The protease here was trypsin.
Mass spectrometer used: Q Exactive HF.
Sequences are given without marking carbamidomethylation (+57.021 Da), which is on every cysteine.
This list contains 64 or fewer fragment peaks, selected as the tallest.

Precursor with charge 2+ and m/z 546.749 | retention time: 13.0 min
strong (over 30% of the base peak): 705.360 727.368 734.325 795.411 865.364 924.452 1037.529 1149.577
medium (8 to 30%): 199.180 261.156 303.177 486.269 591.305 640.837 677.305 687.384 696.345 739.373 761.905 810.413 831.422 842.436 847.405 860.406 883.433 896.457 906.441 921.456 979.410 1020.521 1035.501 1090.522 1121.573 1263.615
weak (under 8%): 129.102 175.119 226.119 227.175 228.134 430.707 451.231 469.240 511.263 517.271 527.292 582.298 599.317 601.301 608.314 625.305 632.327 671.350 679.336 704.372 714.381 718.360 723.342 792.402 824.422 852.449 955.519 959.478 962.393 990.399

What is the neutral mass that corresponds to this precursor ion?
Computed: 1091.483 Da. Method: (m/z − 1.00728) × 2.

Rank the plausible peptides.
INMGCVDQR 99%

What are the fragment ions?
175.119: y1
303.177: y2
517.271: y4
677.305: y5
734.325: y6
865.364: y7
979.410: y8
228.134: b2